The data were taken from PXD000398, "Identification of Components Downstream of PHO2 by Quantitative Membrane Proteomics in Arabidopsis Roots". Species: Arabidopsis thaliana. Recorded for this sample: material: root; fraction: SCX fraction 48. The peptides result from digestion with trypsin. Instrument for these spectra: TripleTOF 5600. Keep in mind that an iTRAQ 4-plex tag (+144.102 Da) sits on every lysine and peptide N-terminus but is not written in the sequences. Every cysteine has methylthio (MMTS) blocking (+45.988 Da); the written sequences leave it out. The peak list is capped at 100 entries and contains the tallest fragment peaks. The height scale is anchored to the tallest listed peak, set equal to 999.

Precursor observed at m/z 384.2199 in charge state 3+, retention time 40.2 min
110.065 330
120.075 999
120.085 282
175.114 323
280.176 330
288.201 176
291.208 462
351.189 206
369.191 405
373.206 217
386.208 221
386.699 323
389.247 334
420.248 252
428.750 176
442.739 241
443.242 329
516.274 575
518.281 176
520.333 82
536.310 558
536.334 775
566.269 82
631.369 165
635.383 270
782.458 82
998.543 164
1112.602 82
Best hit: SHFVFTLR
P(correct): 0.99
PTMs: only the fixed ones
Molecular formula: C52[13C]3H83N14[15N]O12
Calculated monoisotopic mass: 1149.6417 Da
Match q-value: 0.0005
Observed mass: 1149.638 Da
What each peak is: 516.274 = b3, 536.310 = y4, 369.191 = b2, 389.247 = y3, 635.383 = y5, 351.189 = b2-H2O, 288.201 = y2, 782.458 = y6